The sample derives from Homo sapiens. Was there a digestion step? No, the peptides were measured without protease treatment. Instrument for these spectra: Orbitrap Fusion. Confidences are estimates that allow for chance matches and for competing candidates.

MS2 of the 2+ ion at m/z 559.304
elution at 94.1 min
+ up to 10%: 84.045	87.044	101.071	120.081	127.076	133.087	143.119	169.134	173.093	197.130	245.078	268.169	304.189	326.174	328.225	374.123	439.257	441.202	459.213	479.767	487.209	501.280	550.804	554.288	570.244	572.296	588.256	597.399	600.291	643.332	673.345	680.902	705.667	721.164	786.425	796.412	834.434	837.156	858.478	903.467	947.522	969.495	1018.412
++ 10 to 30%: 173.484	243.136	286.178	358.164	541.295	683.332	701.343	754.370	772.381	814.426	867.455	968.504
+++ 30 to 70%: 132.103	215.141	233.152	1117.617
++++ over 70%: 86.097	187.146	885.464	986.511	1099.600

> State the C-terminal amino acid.
L/I = leucine or isoleucine.

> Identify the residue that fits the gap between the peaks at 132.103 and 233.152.
Gap: 101.049 | Match: threonine (T) | Residue mass: 101.048

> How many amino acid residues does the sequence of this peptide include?
The peptide has 10 residues.

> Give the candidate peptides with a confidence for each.
#1 TLIEDEIATI | 99%

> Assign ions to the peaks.
* 132.103 = y1
* 233.152 = y2
* 304.189 = y3
* 903.467 = y8
* 215.141 = b2
* 328.225 = b3
* 572.296 = b5
* 701.343 = b6
* 814.426 = b7
* 885.464 = b8
* 986.511 = b9
* 286.178 = y3-H2O
* 643.332 = y6-H2O
* 772.381 = y7-H2O
* 197.130 = b2-H2O
* 439.257 = b4-H2O
* 554.288 = b5-H2O
* 683.332 = b6-H2O
* 796.412 = b7-H2O
* 867.455 = b8-H2O
* 968.504 = b9-H2O
* 187.146 = a2
* 673.345 = a6
* 786.425 = a7
* 173.093 = AT internal
* 243.136 = IE internal
* 245.078 = ED internal
* 358.164 = IED internal
* 374.123 = EDE internal
* 487.209 = IEDE internal
* 84.045 = immonium E-H2O
* 86.097 = immonium L/I

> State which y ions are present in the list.
y1, y2, y3 and y8.

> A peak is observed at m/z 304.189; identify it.
m/z: 304.189 | Ion: y3 | Description: the last 3 residues (ATI), charge 1+

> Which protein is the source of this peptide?
Serine/threonine-protein kinase 3 (STK3, Q13188), residues 117 to 126.